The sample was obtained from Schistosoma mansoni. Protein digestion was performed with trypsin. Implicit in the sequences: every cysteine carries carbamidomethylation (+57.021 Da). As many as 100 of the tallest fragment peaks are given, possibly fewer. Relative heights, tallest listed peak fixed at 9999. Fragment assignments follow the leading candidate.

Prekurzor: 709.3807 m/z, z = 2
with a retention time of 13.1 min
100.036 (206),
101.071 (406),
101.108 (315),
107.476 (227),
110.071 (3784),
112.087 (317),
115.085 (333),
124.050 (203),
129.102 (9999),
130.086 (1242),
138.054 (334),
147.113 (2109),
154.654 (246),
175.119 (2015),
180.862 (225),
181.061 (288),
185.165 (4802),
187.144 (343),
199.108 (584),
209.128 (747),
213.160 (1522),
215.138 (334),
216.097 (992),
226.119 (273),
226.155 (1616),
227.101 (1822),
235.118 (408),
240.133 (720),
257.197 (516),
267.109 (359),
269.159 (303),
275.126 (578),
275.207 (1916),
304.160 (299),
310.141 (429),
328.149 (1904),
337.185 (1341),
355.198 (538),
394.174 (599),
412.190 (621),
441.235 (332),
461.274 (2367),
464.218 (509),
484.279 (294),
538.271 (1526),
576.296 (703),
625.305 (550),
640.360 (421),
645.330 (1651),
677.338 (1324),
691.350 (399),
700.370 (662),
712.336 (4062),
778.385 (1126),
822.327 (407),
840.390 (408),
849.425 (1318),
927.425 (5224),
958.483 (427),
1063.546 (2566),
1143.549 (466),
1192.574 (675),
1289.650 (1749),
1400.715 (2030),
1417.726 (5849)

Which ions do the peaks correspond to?
129.102 is y1-H2O, 1063.546 is y10, 461.274 is y4, 147.113 is y1, 275.207 is y2, 328.149 is int. PET, 1289.650 is y12, 645.330 is y12 2+, 226.155 is b2, 337.185 is b3-H2O, 677.338 is y6, 849.425 is y8, 130.086 is y1-NH3, 778.385 is y7, 209.128 is b2-NH3, 576.296 is y5, 700.370 is prec-H2O 2+, 355.198 is b3, 257.197 is y2-H2O, 1143.549 is b11, 310.141 is int. PET-H2O, 640.360 is b6, 441.235 is int. PETI, 101.108 is a1

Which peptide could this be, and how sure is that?
KPETIATTN(deam)GEKK 0.99

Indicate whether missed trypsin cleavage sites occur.
1, namely after K12.

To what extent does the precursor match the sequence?
With a calculated m/z of 709.3803, the error comes to +0.6 ppm.

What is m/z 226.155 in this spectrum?
The ion b2 gives the peak at m/z 226.155; it corresponds to the first 2 residues (KP), charge 1+.